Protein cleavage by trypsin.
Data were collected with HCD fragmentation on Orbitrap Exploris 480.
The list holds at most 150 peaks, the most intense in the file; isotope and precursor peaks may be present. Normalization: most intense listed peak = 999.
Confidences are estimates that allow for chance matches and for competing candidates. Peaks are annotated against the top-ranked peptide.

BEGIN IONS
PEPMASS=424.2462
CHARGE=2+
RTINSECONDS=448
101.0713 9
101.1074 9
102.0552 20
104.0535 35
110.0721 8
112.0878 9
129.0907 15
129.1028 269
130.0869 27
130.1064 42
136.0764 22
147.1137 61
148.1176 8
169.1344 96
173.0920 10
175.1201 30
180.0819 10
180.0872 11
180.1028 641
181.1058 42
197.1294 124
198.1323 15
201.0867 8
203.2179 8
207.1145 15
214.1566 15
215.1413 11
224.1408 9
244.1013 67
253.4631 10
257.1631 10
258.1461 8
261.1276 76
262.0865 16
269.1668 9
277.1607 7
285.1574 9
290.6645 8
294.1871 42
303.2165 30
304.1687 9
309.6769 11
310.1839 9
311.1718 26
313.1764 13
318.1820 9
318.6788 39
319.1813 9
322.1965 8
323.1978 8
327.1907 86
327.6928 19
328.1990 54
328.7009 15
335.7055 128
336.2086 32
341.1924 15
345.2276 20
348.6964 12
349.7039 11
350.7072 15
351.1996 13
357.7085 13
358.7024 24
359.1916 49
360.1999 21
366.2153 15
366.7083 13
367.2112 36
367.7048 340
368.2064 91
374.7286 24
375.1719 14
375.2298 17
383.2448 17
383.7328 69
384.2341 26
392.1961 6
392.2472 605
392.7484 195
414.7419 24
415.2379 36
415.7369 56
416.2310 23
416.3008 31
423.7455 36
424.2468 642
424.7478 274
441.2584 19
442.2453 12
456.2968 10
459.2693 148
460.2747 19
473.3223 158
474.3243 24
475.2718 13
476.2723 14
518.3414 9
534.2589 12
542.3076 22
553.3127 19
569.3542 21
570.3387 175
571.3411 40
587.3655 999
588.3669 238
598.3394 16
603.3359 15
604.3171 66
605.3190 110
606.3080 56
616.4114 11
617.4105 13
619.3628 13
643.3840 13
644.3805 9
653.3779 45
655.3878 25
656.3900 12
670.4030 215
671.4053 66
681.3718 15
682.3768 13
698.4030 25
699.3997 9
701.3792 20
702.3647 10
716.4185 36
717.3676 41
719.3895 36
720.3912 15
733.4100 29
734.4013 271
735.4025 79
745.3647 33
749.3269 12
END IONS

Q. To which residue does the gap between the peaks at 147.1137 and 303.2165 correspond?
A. The gap is 156.1028, which matches arginine (R), residue mass 156.1011.

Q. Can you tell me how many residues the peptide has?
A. 7 residues.

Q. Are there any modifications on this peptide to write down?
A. Yes. Mods: oxidation on M2.

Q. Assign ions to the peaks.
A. 101.1074 [imm. K], 104.0535 [imm. M], 112.0878 [imm. R-NH3], 129.1028 [y1-H2O], 130.0869 [y1-NH3], 130.1064 [y1-H2O 13C], 147.1137 [y1], 148.1176 [y1 13C], 197.1294 [b2-CH4SO], 198.1323 [b2-CH4SO 13C], 261.1276 [b2], 285.1574 [int. NGL], 294.1871 [y5(2+)], 303.2165 [y2], 311.1718 [b3-CH4SO], 335.7055 [y6-CH4SO(2+)], 336.2086 [y6-CH4SO(2+) 13C], 359.1916 [y6-NH3(2+)], 367.7048 [y6(2+)], 368.2064 [y6(2+) 13C], 375.1719 [b3], 392.2472 [precursor-CH4SO(2+)], 392.7484 [precursor-CH4SO(2+) 13C], 415.2379 [precursor-H2O(2+)], 415.7369 [precursor-NH3(2+)], 416.3008 [y3], 424.2468 [precursor(2+)], 424.7478 [precursor(2+) 13C], 441.2584 [int. NGLR], 456.2968 [y4-NH3], 473.3223 [y4], 474.3243 [y4 13C], 570.3387 [y5-NH3], 571.3411 [y5-NH3 13C], 587.3655 [y5], 588.3669 [y5 13C], 670.4030 [y6-CH4SO], 671.4053 [y6-CH4SO 13C], 701.3792 [b6], 734.4013 [y6], 735.4025 [y6 13C]

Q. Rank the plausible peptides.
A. {"LM[Oxidation]NGLRK": "99%"}

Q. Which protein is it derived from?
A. Large ribosomal subunit protein bL20 (rplT, A0A1M6F744, Desulfofundulus thermosubterraneus), residues 79 to 85.

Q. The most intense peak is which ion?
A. Ion: y5. m/z: 587.3655. Corresponds to the last 5 residues (NGLRK), charge 1+.

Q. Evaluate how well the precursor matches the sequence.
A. Calc. m/z 424.2446, error +3.9 ppm.